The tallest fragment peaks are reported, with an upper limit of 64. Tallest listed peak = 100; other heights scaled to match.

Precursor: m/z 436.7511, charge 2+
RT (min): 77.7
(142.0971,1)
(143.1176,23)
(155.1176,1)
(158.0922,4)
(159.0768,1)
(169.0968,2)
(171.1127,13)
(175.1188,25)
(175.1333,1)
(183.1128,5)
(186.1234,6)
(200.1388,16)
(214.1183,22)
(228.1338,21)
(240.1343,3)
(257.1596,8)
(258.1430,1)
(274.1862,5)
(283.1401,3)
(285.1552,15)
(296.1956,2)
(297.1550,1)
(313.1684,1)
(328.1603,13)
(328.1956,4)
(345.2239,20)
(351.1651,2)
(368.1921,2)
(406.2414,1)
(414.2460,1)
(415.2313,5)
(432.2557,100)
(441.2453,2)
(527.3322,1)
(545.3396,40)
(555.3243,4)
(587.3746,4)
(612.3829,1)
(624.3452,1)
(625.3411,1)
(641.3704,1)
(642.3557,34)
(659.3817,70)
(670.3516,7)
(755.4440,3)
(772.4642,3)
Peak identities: 143.1176 -> int. AV-CO | 158.0922 -> y1-NH3+ | 159.0768 -> int. SA | 171.1127 -> int. AV | 175.1188 -> y1+ | 186.1234 -> a2+ | 200.1388 -> int. LN-CO | 214.1183 -> b2+ | 228.1338 -> int. LN | 240.1343 -> int. SAV-H2O | 257.1596 -> y2-NH3+ | 258.1430 -> int. SAV | 274.1862 -> y2+ | 328.1603 -> b3+ | 328.1956 -> y3-NH3+ | 345.2239 -> y3+ | 414.2460 -> y4-H2O+ | 415.2313 -> y4-NH3+ | 432.2557 -> y4+ | 441.2453 -> b4+ | 527.3322 -> y5-H2O+ | 545.3396 -> y5+ | 641.3704 -> y6-H2O+ | 642.3557 -> y6-NH3+ | 659.3817 -> y6+ | 755.4440 -> y7-NH3+ | 772.4642 -> y7+
Best candidate: [+43.0058]-GLNISAVR
Assignment confidence: 0.90
Modified residues: carbamylation on the N-terminus
Formula: C36H65N13O12
Monoisotopic mass: 871.4876 Da
Mass error: +0.1 ppm
Explained intensity: 89%
Backbone bonds with an ion: 7 of 7
Taxon: Rattus norvegicus
Order not shown by the fragments: none

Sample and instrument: Organism(s): Rattus norvegicus. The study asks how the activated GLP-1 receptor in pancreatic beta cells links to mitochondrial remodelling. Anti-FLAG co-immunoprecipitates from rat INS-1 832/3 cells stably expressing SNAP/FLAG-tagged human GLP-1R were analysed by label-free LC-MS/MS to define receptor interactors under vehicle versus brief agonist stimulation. The sample: material: beta cell line (insulinoma cells); extract: anti-FLAG co-immunoprecipitate, on-bead tryptic digest. The digestion used trypsin. Instrument: Q Exactive (fragmentation by HCD).